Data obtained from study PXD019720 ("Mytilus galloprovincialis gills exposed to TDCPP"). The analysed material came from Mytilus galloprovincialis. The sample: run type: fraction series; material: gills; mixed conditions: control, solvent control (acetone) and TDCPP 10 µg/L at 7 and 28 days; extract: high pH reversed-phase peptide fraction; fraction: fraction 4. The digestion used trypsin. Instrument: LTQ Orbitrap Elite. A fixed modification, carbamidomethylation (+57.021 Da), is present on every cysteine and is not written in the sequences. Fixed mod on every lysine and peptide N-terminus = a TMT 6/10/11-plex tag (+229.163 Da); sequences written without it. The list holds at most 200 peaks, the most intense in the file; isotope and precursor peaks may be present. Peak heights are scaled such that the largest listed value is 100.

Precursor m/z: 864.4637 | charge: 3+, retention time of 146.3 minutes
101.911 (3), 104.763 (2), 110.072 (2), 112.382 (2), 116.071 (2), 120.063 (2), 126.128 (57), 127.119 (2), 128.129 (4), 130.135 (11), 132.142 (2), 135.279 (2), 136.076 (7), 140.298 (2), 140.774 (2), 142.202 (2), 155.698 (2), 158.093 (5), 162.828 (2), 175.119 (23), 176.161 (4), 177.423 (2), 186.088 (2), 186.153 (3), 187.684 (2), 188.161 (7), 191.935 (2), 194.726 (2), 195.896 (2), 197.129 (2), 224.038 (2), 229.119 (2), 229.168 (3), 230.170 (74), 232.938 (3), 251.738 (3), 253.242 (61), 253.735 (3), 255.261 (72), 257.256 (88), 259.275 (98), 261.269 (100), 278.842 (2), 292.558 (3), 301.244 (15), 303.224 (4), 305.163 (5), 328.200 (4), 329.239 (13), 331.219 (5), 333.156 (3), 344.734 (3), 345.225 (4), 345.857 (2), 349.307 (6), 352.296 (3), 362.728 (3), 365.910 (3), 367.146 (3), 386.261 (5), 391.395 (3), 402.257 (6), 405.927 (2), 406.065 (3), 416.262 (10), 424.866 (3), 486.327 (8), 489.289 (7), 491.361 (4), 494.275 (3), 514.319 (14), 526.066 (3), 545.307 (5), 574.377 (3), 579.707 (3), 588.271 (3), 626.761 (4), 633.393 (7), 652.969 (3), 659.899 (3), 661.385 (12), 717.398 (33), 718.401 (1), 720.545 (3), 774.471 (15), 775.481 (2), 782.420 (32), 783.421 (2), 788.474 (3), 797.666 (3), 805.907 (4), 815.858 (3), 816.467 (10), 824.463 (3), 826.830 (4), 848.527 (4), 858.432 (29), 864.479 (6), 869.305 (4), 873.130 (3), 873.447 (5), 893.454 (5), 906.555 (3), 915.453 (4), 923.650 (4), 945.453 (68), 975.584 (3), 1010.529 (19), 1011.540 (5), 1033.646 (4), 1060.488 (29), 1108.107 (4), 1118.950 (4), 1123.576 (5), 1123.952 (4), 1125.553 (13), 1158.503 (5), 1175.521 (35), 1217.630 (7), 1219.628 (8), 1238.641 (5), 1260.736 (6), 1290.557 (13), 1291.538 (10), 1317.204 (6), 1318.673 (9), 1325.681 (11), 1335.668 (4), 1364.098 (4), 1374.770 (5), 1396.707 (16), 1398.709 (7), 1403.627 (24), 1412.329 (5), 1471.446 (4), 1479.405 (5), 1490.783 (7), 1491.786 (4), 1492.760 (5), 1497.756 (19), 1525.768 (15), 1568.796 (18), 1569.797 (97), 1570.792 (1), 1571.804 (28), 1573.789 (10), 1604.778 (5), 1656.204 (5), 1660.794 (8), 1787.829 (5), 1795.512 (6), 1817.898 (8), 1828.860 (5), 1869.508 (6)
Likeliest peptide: VGQFIGKIDDDSPSEEAGLR
Confidence: 99%
Mods: only the fixed ones
Molecular formula: C107[13C]8H185N27[15N]2O38
Calculated mass: 2590.3644 Da
Mass error: +1.9 ppm
Matched intensity: 31%
Bonds covered: 15 of 19
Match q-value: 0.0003
Protein: Na(+)/H(+) exchange regulatory cofactor NHE-RF1 (MGAL_10B090183, A0A8B6EU84)
Residues: 220-239
Precursor neutral mass: 2590.369 Da
Fragment assignments: 175.119 (y1+), 345.225 (y3+), 416.262 (y4+), 545.307 (y5+), 858.432 (y8+), 945.453 (y9+), 1060.488 (y10+), 1175.521 (y11+), 588.271 (y11++), 1290.557 (y12+), 1403.627 (y13+), 1817.898 (y15+), 329.239 (b1+), 386.261 (b2+), 514.319 (b3+), 661.385 (b4+), 774.471 (b5+), 158.093 (y1-NH3+), 328.200 (y3-NH3+), 1158.503 (y11-NH3+), 1123.576 (y19-NH3++), 301.244 (a1+), 486.327 (a3+), 633.393 (a4+), 333.156 (internal GQF), 230.170 (tag ion), 126.128 (reporter ion), 127.119 (reporter ion), 128.129 (reporter ion), 130.135 (reporter ion), 775.481 (b5+ iso1)